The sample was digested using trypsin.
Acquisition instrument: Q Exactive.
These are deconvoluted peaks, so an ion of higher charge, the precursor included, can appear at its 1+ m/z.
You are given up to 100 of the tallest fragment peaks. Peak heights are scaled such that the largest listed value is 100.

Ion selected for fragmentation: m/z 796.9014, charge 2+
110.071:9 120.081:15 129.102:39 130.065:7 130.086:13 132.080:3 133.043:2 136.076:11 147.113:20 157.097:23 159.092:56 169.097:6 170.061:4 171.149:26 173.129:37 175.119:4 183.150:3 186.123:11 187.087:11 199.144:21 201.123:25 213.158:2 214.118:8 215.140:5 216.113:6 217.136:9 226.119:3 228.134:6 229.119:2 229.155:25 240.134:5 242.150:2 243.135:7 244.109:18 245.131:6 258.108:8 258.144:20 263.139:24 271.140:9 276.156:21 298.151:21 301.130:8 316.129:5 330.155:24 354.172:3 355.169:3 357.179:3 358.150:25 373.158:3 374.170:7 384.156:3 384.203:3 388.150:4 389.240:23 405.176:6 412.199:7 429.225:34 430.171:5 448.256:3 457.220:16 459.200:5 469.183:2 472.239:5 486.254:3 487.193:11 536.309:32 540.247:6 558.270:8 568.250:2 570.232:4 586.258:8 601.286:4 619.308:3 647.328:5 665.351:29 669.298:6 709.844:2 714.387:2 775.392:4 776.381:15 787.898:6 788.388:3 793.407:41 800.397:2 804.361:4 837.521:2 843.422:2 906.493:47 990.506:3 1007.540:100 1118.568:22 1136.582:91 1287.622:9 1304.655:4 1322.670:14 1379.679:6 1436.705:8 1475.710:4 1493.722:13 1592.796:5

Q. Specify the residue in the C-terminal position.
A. K = lysine.

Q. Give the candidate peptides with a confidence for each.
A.
1) VGGGWETLQEFLEK, confident

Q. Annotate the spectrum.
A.
mz,ion
147.113,y1+
276.156,y2+
389.240,y3+
536.309,y4+
665.351,y5+
793.407,y6+
906.493,y7+
1007.540,y8+
1136.582,y9+
1322.670,y10+
1379.679,y11+
1436.705,y12+
1493.722,y13+
157.097,b2+
214.118,b3+
271.140,b4+
457.220,b5+
586.258,b6+
800.397,b8+
130.086,y1-NH3+
258.144,y2-H2O+
775.392,y6-H2O+
776.381,y6-NH3+
990.506,y8-NH3+
1118.568,y9-H2O+
1304.655,y10-H2O+
709.844,y12-H2O++
1475.710,y13-H2O+
568.250,b6-H2O+
669.298,b7-H2O+
129.102,a2+
186.123,a3+
429.225,a5+
558.270,a6+
787.898,p-H2O++
788.388,p-NH3++
1592.796,p+
215.140,int. TL
216.113,int. GW-CO
242.150,int. LQ
243.135,int. LE
244.109,int. GW
258.108,int. QE
301.130,int. GGW
316.129,int. WE
358.150,int. GGGW
405.176,int. QEF
430.171,int. GGWE
472.239,int. ETLQ
120.081,immonium F
159.092,immonium W

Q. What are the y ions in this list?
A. y1, y2, y3, y4, y5, y6, y7, y8, y9, y10, y11, y12 and y13.

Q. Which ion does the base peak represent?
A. m/z 1007.540, ion y8+, the last 8 residues (TLQEFLEK), charge 1+.